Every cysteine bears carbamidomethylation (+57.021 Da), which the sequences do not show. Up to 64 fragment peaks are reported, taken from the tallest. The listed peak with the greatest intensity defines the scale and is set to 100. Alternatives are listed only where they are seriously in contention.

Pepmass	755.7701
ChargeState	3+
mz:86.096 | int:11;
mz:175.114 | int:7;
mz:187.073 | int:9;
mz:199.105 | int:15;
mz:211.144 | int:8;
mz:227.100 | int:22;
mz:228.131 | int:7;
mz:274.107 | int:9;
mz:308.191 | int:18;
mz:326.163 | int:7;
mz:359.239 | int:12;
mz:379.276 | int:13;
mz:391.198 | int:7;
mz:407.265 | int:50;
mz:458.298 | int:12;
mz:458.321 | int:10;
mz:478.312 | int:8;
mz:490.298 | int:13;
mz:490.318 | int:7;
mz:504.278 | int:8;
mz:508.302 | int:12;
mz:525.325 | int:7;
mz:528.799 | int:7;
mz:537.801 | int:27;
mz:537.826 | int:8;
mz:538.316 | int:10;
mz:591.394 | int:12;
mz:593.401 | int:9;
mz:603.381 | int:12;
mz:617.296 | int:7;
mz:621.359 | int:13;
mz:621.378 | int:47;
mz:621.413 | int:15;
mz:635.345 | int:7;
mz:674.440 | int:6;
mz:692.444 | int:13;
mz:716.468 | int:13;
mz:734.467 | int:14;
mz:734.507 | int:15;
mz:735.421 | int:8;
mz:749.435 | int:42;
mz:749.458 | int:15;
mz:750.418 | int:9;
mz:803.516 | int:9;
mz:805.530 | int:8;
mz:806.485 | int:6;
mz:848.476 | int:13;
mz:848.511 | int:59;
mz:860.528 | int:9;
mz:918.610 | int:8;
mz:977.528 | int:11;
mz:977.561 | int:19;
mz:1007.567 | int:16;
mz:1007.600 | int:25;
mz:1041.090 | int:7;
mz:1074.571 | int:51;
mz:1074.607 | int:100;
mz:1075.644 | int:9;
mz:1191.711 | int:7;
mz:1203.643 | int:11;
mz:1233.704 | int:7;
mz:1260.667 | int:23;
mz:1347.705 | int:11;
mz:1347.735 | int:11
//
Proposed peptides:
- LAPPLVTLLSGEPEVQYVALR - 0.99
Precursor error: +4.6 ppm; Explained intensity: 46%; Bond coverage: 14 of 20; From protein: AP-2 complex subunit beta (AP2B1, P63010); Location: 284-304; Organism: Homo sapiens; Measured neutral mass: 2264.288 Da
Peak assignments:
| m/z | ion |
|---|---|
| 86.10 | immonium L/I |
| 187.07 | internal GE |
| 274.11 | internal SGE |
| 359.24 | y3 |
| 391.20 | internal VQY |
| 458.32 | y4 |
| 528.80 | y9-18^2 |
| 537.80 | y9^2 |
| 591.39 | b6 |
| 617.30 | internal PEVQY |
| 621.38 | y5 |
| 674.44 | b7-18 |
| 692.44 | b7 |
| 749.44 | y6 |
| 805.53 | b8 |
| 848.51 | y7 |
| 918.61 | b9 |
| 977.53 | y8 |
| 1041.09 | y19^2 |
| 1074.61 | y9 |
| 1191.71 | b12 |
| 1203.64 | y10 |
| 1260.67 | y11 |
| 1347.71 | y12 |

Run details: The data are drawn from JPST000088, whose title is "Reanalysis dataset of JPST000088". The analysed material came from Homo sapiens. The proteins had been digested by trypsin. Mass spectrometer used: TripleTOF 5600.